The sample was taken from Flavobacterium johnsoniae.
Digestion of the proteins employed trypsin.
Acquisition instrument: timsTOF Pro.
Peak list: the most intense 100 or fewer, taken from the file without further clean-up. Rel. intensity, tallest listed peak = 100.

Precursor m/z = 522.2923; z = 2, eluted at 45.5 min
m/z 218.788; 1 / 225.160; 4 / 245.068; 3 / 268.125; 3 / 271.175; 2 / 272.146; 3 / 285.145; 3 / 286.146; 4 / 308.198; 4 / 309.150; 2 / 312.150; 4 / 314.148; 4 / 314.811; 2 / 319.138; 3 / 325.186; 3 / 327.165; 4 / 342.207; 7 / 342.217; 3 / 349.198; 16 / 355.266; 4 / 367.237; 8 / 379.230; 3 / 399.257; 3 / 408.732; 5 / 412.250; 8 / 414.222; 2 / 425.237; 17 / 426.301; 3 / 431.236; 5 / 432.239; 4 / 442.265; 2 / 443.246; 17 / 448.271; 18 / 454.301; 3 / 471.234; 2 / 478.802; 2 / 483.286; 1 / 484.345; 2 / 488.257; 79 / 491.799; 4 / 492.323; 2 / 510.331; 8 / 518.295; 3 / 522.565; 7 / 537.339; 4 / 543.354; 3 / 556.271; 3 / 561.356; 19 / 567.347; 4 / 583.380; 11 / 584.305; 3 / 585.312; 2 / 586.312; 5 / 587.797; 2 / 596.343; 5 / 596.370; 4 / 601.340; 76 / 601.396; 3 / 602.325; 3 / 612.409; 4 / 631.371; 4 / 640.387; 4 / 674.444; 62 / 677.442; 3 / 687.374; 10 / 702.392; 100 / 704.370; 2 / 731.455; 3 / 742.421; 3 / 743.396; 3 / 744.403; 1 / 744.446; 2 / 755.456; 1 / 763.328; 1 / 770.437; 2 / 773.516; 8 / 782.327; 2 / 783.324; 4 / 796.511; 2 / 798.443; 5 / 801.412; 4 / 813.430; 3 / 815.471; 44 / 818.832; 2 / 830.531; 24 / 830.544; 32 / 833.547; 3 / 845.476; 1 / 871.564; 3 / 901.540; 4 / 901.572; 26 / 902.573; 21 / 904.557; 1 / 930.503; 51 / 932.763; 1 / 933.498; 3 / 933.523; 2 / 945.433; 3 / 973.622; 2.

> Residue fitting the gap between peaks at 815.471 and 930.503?
It works out to 115.032, which fits aspartate (D) (residue mass 115.027).

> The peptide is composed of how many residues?
Residue count: 9.

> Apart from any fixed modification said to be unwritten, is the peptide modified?
No, nothing to report.

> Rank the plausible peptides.
IDLTLGQQR
Probability: 0.99

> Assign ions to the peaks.
286.146 (y2-NH3+); 314.148 (int(GQQ)); 342.207 (b3+); 425.237 (b4-H2O+); 431.236 (y3+); 443.246 (b4+); 471.234 (y4-NH3+); 488.257 (y4+); 584.305 (y5-NH3+); 585.312 (y5-NH3+ M+1); 601.340 (y5+); 702.392 (y6+); 798.443 (y7-NH3+); 815.471 (y7+); 930.503 (y8+)